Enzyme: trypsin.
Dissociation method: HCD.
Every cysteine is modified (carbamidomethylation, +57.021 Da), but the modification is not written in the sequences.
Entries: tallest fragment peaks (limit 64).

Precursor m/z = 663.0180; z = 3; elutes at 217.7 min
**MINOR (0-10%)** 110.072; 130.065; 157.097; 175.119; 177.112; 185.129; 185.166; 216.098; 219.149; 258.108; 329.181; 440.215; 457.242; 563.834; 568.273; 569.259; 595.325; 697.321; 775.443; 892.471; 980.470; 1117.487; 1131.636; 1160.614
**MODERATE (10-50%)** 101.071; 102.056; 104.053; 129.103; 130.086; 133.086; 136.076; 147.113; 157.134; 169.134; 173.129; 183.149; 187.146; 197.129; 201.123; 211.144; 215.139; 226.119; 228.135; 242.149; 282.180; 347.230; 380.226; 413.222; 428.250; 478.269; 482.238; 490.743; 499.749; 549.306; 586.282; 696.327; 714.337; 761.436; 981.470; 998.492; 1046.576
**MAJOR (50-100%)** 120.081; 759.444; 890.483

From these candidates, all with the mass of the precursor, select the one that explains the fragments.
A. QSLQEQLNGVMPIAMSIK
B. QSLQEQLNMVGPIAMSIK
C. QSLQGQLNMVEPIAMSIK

A, which is QSLQEQLNGVMPIAMSIK. Matches among the b and y ions: 15 for A, 13 for B and 9 for C.

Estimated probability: 99%
Assignments:
a1 101.071
imm E 102.056
imm M 104.053
y1-18 129.103
y1-17 130.086
y1 147.113
internal GV 157.097
internal IA-28 157.134
internal SL-28 173.129
internal PI-28 183.149
internal IA 185.129
internal SL 201.123
internal PI 211.144
b2 216.098
internal LN 228.135
internal LQ 242.149
internal QE 258.108
internal PIA 282.180
b3 329.181
y3 347.230
y7(2+) 380.226
internal MPIA 413.222
b4-17 440.215
b4 457.242
y4 478.269
y5 549.306
b5-18 568.273
b5-17 569.259
b5 586.282
b6-18 696.327
b6-17 697.321
b6 714.337
y7 759.444
y8 890.483
b9-18 980.470
b9-17 981.470
b9 998.492
y10 1046.576
y11 1160.614